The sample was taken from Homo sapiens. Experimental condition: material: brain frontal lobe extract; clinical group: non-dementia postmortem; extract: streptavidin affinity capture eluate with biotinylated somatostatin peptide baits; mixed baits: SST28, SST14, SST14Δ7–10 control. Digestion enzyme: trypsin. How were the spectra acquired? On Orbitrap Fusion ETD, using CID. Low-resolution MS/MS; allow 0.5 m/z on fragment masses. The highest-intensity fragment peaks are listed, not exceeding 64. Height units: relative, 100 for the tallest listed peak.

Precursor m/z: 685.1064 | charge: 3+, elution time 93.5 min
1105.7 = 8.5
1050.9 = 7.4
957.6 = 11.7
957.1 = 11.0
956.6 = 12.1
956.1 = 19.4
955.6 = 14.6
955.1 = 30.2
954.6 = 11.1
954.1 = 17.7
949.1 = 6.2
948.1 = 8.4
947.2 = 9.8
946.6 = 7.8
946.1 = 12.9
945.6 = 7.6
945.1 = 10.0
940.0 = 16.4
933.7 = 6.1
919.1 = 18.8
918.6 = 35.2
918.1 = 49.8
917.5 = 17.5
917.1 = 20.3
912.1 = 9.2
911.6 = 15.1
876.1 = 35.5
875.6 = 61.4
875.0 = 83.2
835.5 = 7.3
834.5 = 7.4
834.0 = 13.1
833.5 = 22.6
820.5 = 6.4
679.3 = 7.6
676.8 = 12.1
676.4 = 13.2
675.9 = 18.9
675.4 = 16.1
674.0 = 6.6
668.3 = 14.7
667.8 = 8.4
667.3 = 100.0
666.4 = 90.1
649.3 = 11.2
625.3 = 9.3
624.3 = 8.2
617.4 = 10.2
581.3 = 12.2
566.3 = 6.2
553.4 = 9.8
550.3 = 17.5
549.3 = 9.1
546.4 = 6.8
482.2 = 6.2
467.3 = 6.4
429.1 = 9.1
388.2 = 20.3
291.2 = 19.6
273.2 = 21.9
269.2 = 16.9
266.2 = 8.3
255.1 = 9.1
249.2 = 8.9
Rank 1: K(+304.21)IAFAITAIK(+304.21)GVGR
Est. probability: 90%
Formula: C81[13C]14H165N25[15N]2O22
Calculated monoisotopic mass: 2052.3033 Da
Precursor error: -2.9 ppm
Intensity explained: 12%
Bonds covered: 7 of 13
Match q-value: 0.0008
Protein match: Small ribosomal subunit protein uS13 (RPS18, P62269)
Precursor neutral mass: 2052.297 Da
Order not shown by the fragments: K1-I2, A3-I6, T7-A8, G11-V12
Peak annotations: 388.2 (y4), 467.3 (y6^2+), 546.4 (b2), 553.4 (y8^2+), 617.4 (b3 or b9^2+), 679.3 (precursor-H2O^3+), 820.5 (y5), 833.5 (b10^2+), 911.6 (b12^2+), 933.7 (y6), 940.0 (b13^2+), 1105.7 (y8)